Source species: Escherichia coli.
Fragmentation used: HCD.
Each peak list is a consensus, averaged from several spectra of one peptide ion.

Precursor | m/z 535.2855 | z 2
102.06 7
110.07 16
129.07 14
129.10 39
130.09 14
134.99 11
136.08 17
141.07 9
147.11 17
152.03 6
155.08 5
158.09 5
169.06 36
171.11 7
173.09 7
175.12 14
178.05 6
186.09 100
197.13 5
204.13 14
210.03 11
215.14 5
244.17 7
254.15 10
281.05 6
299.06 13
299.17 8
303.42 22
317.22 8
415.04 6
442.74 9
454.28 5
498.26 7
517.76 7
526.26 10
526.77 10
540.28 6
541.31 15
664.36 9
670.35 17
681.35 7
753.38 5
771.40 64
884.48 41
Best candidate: GQITESHLGK
P(correct): 99%
Formula: C45H76N14O16
Calculated mass: 1068.5564 Da
Share of listed intensity explained: 69%
Bonds covered: 8 of 9
Assignments: 147.11 is y1, 204.13 is y2, 317.22 is y3, 454.28 is y4, 541.31 is y5, 670.35 is y6, 771.40 is y7, 884.48 is y8, 442.74 is y8^2, 186.09 is b2, 299.17 is b3, 129.10 is y1-18, 130.09 is y1-17, 498.26 is y9-17^2, 169.06 is b2-17, 158.09 is a2, 526.77 is precursor-17^2, 171.11 is int LG, 197.13 is int IT-18, 215.14 is int IT, 102.06 is imm. E, 110.07 is imm. H